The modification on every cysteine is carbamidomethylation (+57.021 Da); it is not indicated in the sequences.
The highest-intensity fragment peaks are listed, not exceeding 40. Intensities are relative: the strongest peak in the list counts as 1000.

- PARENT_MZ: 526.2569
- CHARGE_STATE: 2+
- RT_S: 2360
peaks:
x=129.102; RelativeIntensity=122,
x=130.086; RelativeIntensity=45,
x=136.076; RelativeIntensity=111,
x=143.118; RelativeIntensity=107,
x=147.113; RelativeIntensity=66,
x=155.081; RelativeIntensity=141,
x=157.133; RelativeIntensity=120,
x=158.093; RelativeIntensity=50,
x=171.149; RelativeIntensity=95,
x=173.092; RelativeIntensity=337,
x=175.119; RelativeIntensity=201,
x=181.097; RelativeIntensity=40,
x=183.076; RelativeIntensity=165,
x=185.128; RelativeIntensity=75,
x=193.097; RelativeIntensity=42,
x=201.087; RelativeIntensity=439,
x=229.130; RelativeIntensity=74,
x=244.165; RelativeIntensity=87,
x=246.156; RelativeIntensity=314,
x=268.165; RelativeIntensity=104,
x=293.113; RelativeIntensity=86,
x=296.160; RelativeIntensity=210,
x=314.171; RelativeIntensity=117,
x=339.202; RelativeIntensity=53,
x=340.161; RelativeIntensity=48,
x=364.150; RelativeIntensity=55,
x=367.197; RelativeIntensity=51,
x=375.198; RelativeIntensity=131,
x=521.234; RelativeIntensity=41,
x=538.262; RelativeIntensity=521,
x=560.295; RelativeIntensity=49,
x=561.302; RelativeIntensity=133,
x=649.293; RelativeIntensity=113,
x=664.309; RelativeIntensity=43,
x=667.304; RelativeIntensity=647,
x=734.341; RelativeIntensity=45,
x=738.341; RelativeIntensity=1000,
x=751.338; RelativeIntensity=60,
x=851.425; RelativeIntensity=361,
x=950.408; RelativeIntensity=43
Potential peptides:
1) EALAEYEAR, 99%
Mods: none
Mass error: +1.0 ppm
Backbone bonds with an ion: 7 of 8
Labelled peaks: 738.341 y(6); 667.304 y(5); 538.262 y(4); 201.087 b(2); 851.425 y(7); 173.092 a(2); 246.156 y(2); 296.160 b(3)-H2O; 175.119 y(1); 183.076 b(2)-H2O; 375.198 y(3); 157.133 int. AL-CO; 314.171 b(3); 649.293 y(5)-H2O; 136.076 Y immonium; 293.113 int. EY; 185.128 int. AL; 229.130 y(2)-NH3; 364.150 int. AEY; 367.197 b(4)-H2O; 158.093 y(1)-NH3; 521.234 y(4)-NH3

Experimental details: Biological source: Homo sapiens. Recorded for this sample: clinical group: histologically normal; time: adult; material: CD8+ T cells; extract: SDS-PAGE gel protein fractionation; method: gel fractionation, LTQ Orbitrap Elite; fraction: 06. Peptides were produced with trypsin as the protease. Dissociation method: HCD.